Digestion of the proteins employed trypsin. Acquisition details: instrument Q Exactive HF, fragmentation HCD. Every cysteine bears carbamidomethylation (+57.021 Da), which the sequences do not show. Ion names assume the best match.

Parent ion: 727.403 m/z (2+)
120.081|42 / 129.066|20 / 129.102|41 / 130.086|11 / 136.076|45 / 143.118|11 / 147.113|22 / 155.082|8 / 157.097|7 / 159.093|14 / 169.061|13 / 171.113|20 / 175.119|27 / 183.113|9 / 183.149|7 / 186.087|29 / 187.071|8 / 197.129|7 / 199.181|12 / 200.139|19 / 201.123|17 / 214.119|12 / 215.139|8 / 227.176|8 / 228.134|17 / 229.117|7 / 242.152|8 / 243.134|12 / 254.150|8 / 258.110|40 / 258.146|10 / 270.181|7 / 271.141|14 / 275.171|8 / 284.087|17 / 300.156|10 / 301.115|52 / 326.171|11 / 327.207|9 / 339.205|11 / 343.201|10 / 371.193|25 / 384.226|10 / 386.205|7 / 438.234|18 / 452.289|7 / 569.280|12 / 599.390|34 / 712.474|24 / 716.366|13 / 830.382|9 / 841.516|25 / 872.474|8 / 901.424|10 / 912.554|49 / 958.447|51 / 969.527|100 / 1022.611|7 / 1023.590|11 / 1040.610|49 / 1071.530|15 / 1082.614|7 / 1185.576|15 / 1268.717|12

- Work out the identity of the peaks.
  169.061 (b2-NH3), 175.119 (y1), 186.087 (b2), 284.087 (b3-NH3), 301.115 (b3), 599.390 (y5), 712.474 (y6), 841.516 (y7), 912.554 (y8), 1023.590 (y9-NH3), 1040.610 (y9), 1268.717 (y11)

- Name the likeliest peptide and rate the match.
  1) GQDIQAELPLTLR [very high, 99%]

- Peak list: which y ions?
  y1, y5, y6, y7, y8, y9 and y11.